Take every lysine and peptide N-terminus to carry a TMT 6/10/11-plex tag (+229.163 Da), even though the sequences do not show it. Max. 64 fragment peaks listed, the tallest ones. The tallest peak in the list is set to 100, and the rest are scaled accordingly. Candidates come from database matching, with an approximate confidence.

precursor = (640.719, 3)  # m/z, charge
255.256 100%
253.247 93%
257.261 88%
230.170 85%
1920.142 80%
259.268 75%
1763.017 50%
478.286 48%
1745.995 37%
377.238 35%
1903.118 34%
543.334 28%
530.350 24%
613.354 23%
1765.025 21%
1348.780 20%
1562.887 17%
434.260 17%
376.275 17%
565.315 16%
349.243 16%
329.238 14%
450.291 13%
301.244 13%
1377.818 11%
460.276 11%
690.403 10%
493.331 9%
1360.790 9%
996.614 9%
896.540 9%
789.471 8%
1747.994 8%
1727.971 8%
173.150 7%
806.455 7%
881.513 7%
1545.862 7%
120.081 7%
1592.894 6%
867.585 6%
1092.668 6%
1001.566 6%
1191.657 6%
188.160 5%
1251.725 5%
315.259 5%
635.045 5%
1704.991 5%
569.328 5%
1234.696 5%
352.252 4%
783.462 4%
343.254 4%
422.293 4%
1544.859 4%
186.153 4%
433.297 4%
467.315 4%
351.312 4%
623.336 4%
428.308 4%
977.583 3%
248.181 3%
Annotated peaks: no assignments
Best candidate: unassigned

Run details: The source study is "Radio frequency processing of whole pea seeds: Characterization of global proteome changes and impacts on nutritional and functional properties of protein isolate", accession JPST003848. Species: Lathyrus oleraceus subsp. oleraceus. Recorded for this sample: material: seed protein isolate. The protein sample was treated with trypsin for digestion. Recorded on Q Exactive.